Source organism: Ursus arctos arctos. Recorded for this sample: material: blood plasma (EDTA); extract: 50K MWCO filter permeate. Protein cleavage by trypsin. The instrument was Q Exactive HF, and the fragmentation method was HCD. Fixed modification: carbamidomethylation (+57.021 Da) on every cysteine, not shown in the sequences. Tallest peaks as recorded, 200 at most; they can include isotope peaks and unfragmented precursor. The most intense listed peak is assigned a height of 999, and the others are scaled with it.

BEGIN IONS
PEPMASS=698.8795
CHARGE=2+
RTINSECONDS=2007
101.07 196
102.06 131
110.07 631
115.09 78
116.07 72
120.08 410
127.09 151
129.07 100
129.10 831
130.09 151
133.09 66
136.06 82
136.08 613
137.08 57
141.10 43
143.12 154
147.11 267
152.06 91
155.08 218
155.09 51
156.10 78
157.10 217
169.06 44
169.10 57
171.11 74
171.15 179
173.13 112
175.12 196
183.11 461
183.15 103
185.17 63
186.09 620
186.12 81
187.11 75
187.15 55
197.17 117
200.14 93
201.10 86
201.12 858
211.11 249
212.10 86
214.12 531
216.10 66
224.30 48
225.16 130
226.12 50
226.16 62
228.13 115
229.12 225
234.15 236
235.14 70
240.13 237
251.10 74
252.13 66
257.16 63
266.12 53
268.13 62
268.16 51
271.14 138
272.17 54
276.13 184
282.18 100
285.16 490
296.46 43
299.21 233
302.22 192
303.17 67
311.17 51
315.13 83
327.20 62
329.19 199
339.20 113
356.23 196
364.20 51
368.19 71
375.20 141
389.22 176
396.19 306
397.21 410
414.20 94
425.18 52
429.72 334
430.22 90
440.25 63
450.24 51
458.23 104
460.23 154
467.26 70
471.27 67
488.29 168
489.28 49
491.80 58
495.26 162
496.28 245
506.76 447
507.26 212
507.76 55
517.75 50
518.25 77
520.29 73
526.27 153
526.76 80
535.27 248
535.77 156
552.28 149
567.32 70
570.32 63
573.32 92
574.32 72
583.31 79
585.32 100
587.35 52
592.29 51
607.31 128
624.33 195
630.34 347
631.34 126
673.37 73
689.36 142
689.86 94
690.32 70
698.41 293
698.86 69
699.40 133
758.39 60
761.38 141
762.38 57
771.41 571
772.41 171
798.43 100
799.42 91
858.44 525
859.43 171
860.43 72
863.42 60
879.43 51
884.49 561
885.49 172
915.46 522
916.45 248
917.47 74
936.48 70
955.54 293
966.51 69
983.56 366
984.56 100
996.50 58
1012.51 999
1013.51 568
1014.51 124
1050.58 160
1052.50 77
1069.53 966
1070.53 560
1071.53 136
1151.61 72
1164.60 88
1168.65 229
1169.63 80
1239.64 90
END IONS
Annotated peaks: Q immonium 101.07; a(1) 102.06; F immonium 120.08; y(1)-H2O 129.10; y(1)-NH3 130.09; Y immonium 136.08; Y immonium M+1 137.08; y(1) 147.11; a(2) 201.12; b(2)-H2O 211.11; b(2) 229.12; y(2) 234.15; b(3)-H2O 268.13; int(VGQ) 285.16; int(FQV) 375.20; int(LFQ) 389.22; b(4)-H2O 396.19; y(3) 397.21; b(4) 414.20; int(QVLF) 488.29; b(5)-H2O 495.26; y(4) 496.28; y(5)-NH3 607.31; y(5) 624.33; y(6) 771.41; y(6) M+1 772.41; y(7) 884.49; y(8) 983.56; y(8) M+1 984.56; y(10)-NH3 1151.61; y(10) 1168.65
Possible peptides:
1. EVGQVLFQVYSK	confident, 99%
PTMs: none
Formula: C65H101N15O19
Error: +3.3 ppm
Cleavages seen: 9 of 11
Order not shown by the fragments: E1-V2, G3-Q4
Further peaks fit a co-eluting peptide: GVGLGPGPMGLMGPR [z=2] - b(2) 157.10; y(1) 175.12; b(3) 214.12; y(2) 272.17; b(4) 327.20; y(3) 329.19; y(4) 460.23; y(5) 573.32; y(6) 630.34; y(7) 761.38; y(8) 858.44; y(9) 915.46; y(10) 1012.51; y(11) 1069.53; y(13) 1239.64